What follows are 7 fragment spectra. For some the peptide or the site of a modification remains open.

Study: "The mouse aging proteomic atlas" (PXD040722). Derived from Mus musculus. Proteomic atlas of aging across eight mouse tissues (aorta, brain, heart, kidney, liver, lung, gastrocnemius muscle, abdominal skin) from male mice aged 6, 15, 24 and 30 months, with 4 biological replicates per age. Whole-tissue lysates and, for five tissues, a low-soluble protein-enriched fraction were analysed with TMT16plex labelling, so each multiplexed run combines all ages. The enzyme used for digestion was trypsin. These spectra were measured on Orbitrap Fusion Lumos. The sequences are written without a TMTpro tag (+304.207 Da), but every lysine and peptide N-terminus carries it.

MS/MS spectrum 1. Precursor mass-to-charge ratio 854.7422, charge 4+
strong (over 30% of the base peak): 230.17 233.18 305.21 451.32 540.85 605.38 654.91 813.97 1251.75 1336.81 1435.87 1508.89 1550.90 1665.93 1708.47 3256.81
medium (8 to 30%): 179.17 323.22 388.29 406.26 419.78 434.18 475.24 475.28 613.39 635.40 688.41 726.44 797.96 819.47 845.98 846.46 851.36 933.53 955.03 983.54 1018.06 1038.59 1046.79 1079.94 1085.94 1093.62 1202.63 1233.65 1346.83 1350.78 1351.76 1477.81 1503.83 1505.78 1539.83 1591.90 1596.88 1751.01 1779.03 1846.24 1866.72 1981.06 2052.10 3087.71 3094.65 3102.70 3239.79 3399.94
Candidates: {"TKLEQQVDDLEGSLE[Dehydrated]QEKK": 0.45, "TKLEQQVDDLEGSLEQE[Dehydrated]KK": 0.40}
The site of the modification is ambiguous.
Labelled peaks (first sequence):
305.21: whole tag
406.26: b1
419.78: b2^2
451.32: y1
540.85: b4^2
726.44: y7^2
819.47: y9^2
933.53: y11^2
1018.06: b13-NH3^2
1202.63: b16^2
1251.75: y5
1336.81: b6
1346.83: y6-H2O
1435.87: b7
1508.89: y8
1550.90: b8
1665.93: b9
1708.47: p^2
1751.01: y10
1779.03: b10
1981.06: y12
2052.10: b13

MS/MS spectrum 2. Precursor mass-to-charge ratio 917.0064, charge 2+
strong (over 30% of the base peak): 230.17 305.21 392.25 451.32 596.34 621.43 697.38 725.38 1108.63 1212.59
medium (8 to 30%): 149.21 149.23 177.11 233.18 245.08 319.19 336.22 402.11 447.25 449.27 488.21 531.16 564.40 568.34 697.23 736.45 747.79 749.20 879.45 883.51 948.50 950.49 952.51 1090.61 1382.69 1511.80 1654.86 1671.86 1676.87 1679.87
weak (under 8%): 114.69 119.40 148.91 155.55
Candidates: {"SGFEPGAFDGLK": 0.99}
Chemical formula: C72[13C]14H131N15[15N]4O24
Labelled peaks:
305.21: whole tag
392.25: b1
449.27: b2
451.32: y1
488.21: PGAFD internal
564.40: y2
568.34: a3
596.34: b3
621.43: y3
697.38: a4
725.38: b4
736.45: y4
879.45: b6
883.51: y5
950.49: b7
1090.61: y8-H2O
1108.63: y8
1212.59: b9
1382.69: b11

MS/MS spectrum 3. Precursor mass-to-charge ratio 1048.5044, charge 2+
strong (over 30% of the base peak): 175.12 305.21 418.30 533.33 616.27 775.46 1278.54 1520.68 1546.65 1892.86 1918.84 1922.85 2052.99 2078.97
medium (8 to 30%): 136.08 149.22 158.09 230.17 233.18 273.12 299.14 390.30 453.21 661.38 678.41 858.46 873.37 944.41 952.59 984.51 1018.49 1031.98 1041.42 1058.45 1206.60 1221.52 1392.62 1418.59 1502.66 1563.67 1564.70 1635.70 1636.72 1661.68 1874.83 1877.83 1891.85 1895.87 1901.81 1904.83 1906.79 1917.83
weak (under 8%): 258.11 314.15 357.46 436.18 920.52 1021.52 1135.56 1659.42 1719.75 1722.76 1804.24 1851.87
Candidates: {"LDQ[Deamidated]RGYNAQEYYDR": 0.90}
Chemical formula: C85[13C]7H135N23[15N]2O31
Labelled peaks:
136.08: immonium Y
158.09: y1-NH3
175.12: y1
258.11: QE internal
273.12: y2-NH3
305.21: whole tag
314.15: NAQ internal
390.30: a1
418.30: b1
436.18: y3-NH3
453.21: y3
533.33: b2
616.27: y4
858.46: b5-NH3
873.37: y6
944.41: y7
1021.52: b6-NH3
1041.42: y8-NH3
1058.45: y8
1135.56: b7-NH3
1206.60: b8-NH3
1221.52: y9
1278.54: y10
1546.65: y12-NH3
1563.67: y12
1661.68: y13-NH3

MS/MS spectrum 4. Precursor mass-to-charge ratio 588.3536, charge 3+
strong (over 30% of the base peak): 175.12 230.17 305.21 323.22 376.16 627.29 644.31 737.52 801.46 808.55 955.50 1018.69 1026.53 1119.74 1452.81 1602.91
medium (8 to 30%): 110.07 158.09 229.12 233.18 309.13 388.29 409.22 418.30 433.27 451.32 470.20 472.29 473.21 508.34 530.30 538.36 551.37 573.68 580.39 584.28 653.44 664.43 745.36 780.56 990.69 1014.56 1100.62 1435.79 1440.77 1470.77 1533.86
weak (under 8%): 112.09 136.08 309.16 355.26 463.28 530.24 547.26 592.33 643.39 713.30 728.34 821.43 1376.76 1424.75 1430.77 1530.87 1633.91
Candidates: {"KAPITPGPW[Dioxidation]R": 0.90}
Chemical formula: C69[13C]14H133N17[15N]4O20
Labelled peaks:
112.09: immonium R-NH3
158.09: y1-NH3
175.12: y1
305.21: whole tag
376.16: y2-NH3
470.20: PGPW[Dioxidation] internal
473.21: y3-NH3
530.24: y4-NH3
547.26: y4
551.37: b5-H2O^2
627.29: y5-NH3
644.31: y5
728.34: y6-NH3
737.52: b1
745.36: y6
780.56: a2
808.55: b2
955.50: y8
990.69: a4
1018.69: b4
1026.53: y9
1119.74: b5

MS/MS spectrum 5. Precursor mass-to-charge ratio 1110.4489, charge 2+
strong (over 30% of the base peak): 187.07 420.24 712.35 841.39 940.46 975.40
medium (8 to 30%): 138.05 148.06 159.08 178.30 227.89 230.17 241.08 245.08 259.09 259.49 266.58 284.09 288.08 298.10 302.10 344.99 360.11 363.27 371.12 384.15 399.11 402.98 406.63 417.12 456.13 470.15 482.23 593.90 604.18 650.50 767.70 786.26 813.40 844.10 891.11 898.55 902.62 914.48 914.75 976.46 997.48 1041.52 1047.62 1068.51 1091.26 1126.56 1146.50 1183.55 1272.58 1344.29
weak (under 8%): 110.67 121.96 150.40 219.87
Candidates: {"DYEEVGADSAEGDDEGEE": 0.90}
Chemical formula: C83[13C]7H131N19[15N]2O44
Labelled peaks:
148.06: y1
259.09: y2-H2O
284.09: EGD-H2O internal
288.08: GDD internal
302.10: EGD internal
417.12: EGDD internal
420.24: b1
712.35: b3
813.40: a4
841.39: b4
940.46: b5
997.48: b6
1068.51: b7
1183.55: b8

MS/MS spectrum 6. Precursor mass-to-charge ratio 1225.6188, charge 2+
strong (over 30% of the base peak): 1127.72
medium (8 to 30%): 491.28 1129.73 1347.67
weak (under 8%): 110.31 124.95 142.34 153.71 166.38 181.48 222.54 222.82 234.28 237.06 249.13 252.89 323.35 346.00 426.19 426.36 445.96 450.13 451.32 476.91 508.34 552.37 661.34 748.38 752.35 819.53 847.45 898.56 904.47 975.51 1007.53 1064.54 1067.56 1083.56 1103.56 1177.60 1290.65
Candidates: {"GEP[Oxidation]GSVGAQGP[Oxidation]P[Oxidation]GPSGEEGK": 0.75}
Labelled peaks:
451.32: y1
491.28: b2
508.34: y2
661.34: b4
748.38: b5
847.45: b6
904.47: b7
975.51: b8
1007.53: y7
1064.54: y8
1103.56: b9
1177.60: y9
1290.65: y10
1347.67: y11

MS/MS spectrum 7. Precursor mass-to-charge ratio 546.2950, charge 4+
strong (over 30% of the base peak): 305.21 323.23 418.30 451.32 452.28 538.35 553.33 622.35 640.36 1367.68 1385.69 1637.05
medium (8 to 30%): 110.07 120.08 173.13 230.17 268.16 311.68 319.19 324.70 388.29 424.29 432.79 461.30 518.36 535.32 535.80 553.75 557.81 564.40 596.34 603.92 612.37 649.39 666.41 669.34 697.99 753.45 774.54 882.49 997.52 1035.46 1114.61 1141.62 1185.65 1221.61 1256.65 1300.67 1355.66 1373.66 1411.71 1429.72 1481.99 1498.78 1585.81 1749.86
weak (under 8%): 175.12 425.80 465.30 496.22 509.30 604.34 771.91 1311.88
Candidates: no reliable match